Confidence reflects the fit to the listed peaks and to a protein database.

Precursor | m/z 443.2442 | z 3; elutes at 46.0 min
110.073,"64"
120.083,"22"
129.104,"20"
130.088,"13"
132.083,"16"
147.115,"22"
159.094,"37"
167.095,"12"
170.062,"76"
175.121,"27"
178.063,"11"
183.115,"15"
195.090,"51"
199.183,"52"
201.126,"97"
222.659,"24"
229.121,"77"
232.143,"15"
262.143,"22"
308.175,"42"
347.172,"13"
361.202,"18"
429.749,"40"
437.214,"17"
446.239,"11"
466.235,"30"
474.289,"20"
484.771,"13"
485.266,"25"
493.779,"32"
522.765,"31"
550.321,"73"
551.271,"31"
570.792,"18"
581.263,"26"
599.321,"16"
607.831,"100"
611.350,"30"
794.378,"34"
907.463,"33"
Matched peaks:
147.115 → y1
262.143 → y2
466.235 → y4
581.263 → y5
794.378 → y7
907.463 → y8
522.765 → y9++
551.271 → y10++
129.104 → y1-H2O
130.088 → y1-NH3
199.183 → a2
308.175 → internal LGH
110.073 → Imm-H
120.083 → Imm-F
What it could be: {"LLGHINVDGFDK": "99%"}
PTMs: none | Formula: C60H94N16O18 | Monoisotopic mass: 1326.6932 Da | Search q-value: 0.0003 | Measured neutral mass: 1326.711 Da

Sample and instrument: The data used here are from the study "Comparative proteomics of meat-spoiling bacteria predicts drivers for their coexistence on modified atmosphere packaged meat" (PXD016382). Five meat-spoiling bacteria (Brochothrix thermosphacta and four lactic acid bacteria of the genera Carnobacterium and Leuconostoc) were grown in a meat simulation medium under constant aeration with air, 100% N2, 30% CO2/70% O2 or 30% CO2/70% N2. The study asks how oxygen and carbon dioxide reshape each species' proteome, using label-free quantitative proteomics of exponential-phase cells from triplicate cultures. Recorded for this sample: material: bacterial cells; medium: meat simulation medium; time: exponential growth phase. Cleavage enzyme: trypsin. Acquisition details: instrument Q Exactive HF-X, fragmentation HCD.